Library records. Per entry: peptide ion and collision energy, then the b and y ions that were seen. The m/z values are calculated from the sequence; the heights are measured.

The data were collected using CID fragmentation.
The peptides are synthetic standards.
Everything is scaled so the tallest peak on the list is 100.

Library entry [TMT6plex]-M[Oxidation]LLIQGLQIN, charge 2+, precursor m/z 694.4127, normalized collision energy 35
374.203 = 18% (y3+)
490.290 = 6% (b2+)
544.309 = 12% (y5+)
603.374 = 29% (b3+)
672.367 = 47% (y6+)
716.458 = 82% (b4+)
785.452 = 12% (y7+)
844.516 = 71% (b5+)
901.538 = 29% (b6+)
1014.622 = 100% (b7+)
1142.681 = 29% (b8+)

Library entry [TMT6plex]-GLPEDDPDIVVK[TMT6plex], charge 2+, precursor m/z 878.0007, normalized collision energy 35
287.192 = 7% (b1+)
376.276 = 17% (y1+)
400.276 = 24% (b2+)
475.344 = 15% (y2+)
574.413 = 10% (y3+)
626.371 = 7% (b4+)
678.366 = 2% (y10++)
687.497 = 36% (y4+)
741.398 = 57% (b5+)
802.524 = 2% (y5+)
856.425 = 100% (b6+)
899.576 = 97% (y6+)
1014.603 = 35% (y7+)
1068.505 = 24% (b8+)
1129.630 = 6% (y8+)
1181.589 = 6% (b9+)
1280.657 = 8% (b10+)
1355.726 = 28% (y10+)
1379.726 = 9% (b11+)
1468.810 = 1% (y11+)

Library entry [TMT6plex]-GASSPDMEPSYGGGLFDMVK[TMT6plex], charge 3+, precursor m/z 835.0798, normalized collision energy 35
287.192 = 2% (b1+)
303.696 = 1% (y3++)
358.229 = 2% (b2+)
376.276 = 69% (y1+)
434.744 = 1% (y5++)
445.261 = 3% (b3+)
475.344 = 23% (y2+)
491.286 = 3% (y6++)
519.796 = 2% (y7++)
532.293 = 12% (b4+)
548.307 = 2% (y8++)
576.818 = 5% (y9++)
606.385 = 17% (y3+)
629.346 = 3% (b5+)
658.350 = 7% (y10++)
701.866 = 5% (y11++)
721.412 = 38% (y4+)
744.373 = 9% (b6+)
750.392 = 50% (y12++)
814.913 = 13% (y13++)
868.480 = 42% (y5+)
875.413 = 20% (b7+)
880.433 = 1% (y14++)
981.564 = 6% (y6+)
986.473 = 4% (y16++)
1004.456 = 100% (b8+)
1029.989 = 2% (y17++)
1038.586 = 6% (y7+)
1073.505 = 2% (y18++)
1095.607 = 4% (y8+)
1101.508 = 2% (b9+)
1109.024 = 1% (y19++)
1152.628 = 12% (y9+)
1188.540 = 4% (b10+)
1315.692 = 1% (y10+)
1351.604 = 10% (b11+)
1408.625 = 3% (b12+)
1465.647 = 2% (b13+)
1499.777 = 2% (y12+)
1522.668 = 2% (b14+)
1635.752 = 1% (b15+)